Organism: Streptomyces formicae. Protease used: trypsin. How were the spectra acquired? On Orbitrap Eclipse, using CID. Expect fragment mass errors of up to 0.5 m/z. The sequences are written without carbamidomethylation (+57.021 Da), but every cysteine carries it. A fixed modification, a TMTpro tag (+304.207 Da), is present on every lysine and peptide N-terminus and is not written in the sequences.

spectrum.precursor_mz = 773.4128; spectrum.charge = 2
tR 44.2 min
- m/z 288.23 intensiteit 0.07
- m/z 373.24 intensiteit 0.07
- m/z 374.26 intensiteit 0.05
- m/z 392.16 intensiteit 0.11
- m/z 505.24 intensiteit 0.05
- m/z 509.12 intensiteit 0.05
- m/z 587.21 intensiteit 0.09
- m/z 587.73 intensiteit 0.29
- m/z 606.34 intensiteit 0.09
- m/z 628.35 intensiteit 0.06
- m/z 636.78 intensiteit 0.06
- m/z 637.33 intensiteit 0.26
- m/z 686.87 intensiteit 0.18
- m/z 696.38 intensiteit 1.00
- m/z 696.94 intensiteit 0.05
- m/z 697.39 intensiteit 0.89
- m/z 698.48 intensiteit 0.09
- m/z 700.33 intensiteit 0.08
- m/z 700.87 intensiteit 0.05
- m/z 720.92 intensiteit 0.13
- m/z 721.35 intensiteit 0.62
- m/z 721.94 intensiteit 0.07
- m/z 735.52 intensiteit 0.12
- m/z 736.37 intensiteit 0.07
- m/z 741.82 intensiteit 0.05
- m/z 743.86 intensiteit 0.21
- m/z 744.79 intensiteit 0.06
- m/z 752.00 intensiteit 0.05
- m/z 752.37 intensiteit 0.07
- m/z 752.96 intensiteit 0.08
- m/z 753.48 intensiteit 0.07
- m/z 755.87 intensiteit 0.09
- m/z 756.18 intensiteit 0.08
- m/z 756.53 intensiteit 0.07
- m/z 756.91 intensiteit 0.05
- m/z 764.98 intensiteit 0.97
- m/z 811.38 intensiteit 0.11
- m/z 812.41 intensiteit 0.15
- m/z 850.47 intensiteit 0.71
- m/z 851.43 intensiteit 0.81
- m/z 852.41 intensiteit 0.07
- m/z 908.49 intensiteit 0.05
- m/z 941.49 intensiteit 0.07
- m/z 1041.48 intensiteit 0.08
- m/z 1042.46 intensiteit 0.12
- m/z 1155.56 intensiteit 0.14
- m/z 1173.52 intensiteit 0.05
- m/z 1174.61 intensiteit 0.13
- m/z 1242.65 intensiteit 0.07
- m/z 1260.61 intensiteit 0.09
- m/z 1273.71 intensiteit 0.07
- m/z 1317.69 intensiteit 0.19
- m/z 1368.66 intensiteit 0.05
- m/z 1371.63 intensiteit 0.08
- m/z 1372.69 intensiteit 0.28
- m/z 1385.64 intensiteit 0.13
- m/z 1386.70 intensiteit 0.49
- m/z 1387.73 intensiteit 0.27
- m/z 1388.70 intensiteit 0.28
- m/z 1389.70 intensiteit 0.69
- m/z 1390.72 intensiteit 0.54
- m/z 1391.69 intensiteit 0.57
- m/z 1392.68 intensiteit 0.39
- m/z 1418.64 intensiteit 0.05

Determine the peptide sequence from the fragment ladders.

Precursor at m/z 773.4128 and 2+, hence neutral mass 1544.811 Da.

The y series goes from the C-terminus, and its starting value is water plus a proton (19.018):
y? 373.24: +354.22 = an unresolved gap
y? 696.38: +323.14 = a gap that fits C(+57.02) + Y, or H + W (order open)
y? 811.38: +115.00 = D
y? 1041.48: +230.10 = a gap that fits D + D, or E + T, or M + V (order open)
Taking the last y ion from MH+ leaves 504.34 = a gap that fits A + E, or L/I + S, or T + V, after taking off the terminal +304.21 (order open)

Reading the b ions from the N-terminus, with a proton (1.007) as the start:
b1 392.16: +391.15 = S with the terminal +304.21
b2 505.24: +113.08 = L/I
b3 606.34: +101.10 = T
b4 735.52: +129.18 = E
b5 850.47: +114.95 = D
b? 1173.52: +323.05 = a gap that fits C(+57.02) + Y, or H + W (order open)
b? 1371.63: +198.11 = a gap that fits P + T, or V + V (order open)
Difference between MH+ less water and the last b ion: 156.18 = R

Partial sequence: SLTED[323.05][198.11]R. Leu and Ile weigh the same, so both are written L.

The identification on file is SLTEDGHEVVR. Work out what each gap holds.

Gap 323.05 -> GHE (323.123)
Gap 198.11 -> VV (198.137)
Peptide mass: 1544.812 Da (calculated).

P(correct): 0.99
Annotation:
ion	m/z
y3	373.24
b1	392.16
b2	505.24
b8²⁺	587.21
b3	606.34
y6	696.38
b4	735.52
b4 M+1	736.37
y7	811.38
b5	850.47
y9	1041.48
b8-H2O	1155.56
b8	1173.52
b10	1371.63